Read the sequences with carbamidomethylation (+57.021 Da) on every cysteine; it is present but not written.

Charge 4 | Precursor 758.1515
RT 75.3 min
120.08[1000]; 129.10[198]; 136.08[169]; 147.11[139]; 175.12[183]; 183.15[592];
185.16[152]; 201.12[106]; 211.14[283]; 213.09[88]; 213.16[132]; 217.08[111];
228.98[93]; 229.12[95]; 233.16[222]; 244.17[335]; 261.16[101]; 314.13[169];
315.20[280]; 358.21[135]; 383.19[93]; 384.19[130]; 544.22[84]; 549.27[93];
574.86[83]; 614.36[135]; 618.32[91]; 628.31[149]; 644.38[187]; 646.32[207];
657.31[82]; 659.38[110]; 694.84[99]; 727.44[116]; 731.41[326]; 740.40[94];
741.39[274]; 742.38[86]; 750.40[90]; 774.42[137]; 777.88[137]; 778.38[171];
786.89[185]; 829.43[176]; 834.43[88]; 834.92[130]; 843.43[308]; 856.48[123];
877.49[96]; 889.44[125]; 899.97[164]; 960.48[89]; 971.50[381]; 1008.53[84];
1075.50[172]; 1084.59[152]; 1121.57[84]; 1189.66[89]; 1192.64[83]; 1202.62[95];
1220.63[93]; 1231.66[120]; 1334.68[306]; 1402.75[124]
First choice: LREIFDDADKNAPSIIFIDEIDAIAPK
Conf.: confident
Modifications: none | Formula: C137H217N33O44 | Mass error: +0.4 ppm | Backbone bonds with an ion: 17 of 26 | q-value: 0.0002 | Measured neutral mass: 3028.577 Da
Peak identities:
- imm(F), 120.08
- y1-H2O, 129.10
- y1, 147.11
- int(SI), 201.12
- int(ID), 229.12
- int(IF-CO), 233.16
- y2, 244.17
- int(IF), 261.16
- y3, 315.20
- y6, 614.36
- b5, 659.38
- b12^2, 694.84
- y7, 727.44
- b6, 774.42
- b14-H2O^2, 777.88
- b14-NH3^2, 778.38
- b14^2, 786.89
- b15-H2O^2, 834.43
- b15-NH3^2, 834.92
- b15^2, 843.43
- y8, 856.48
- b7, 889.44
- b16^2, 899.97
- b8, 960.48
- y9, 971.50
- b9, 1075.50
- y10, 1084.59
- y11, 1231.66

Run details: The sample: organism: Metallosphaera javensis; material: whole cells; treatment: none (host monoculture). Cleavage enzyme: trypsin. Instrument: Orbitrap Exploris 480 (fragmentation by HCD).